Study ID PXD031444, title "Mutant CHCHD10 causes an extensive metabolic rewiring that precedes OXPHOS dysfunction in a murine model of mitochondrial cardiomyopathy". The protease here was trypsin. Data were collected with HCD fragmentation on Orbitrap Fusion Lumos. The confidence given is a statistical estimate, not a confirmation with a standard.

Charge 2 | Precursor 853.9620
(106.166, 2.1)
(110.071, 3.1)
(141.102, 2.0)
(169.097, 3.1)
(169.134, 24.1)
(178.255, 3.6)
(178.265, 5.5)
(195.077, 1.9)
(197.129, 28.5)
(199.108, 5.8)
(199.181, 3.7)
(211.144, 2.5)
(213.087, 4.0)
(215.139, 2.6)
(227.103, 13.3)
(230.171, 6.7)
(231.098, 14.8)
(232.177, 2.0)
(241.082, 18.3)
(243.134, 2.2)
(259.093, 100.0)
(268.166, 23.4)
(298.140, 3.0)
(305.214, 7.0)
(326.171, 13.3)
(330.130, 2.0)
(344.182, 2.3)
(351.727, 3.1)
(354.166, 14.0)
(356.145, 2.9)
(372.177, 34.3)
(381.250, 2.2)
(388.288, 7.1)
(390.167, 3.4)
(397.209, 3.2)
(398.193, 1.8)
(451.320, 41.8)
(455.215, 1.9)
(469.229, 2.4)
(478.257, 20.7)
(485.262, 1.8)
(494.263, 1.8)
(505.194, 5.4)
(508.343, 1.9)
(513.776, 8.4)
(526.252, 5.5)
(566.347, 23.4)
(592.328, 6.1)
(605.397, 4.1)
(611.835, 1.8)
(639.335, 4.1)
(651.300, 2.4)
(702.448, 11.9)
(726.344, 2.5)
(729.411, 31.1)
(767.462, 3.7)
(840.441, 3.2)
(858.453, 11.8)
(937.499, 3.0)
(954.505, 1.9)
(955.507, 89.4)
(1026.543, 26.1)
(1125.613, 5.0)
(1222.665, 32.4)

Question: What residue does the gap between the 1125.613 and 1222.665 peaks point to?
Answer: It works out to 97.052, which fits proline (P) (residue mass 97.053).

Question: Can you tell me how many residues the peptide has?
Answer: 12 residues long.

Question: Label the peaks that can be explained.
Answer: 451.32 y1; 566.35 y2; 729.41 y3; 858.45 y4; 955.51 y5; 1026.54 y6; 513.78 y6++; 1125.61 y7; 1222.67 y8; 611.84 y8++; 259.09 b2; 372.18 b3; 485.26 b4; 840.44 y4-H2O; 937.50 y5-H2O; 241.08 b2-H2O; 354.17 b3-H2O; 231.10 a2; 344.18 a3; 141.10 internal AP-CO; 169.10 internal AP; 169.13 internal PV-CO; 197.13 internal PV; 199.11 internal PE-CO; 211.14 internal IP; 215.14 internal EI-CO; 227.10 internal PE; 243.13 internal EI; 268.17 internal PVA; 298.14 internal APE; 381.25 internal IPVA; 390.17 internal PEY; 397.21 internal VAPE; 494.26 internal PVAPE; 505.19 internal PEYD; 305.21 tag ion

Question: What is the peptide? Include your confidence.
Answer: EEIIPVAPEYDK[TMTpro] (99%)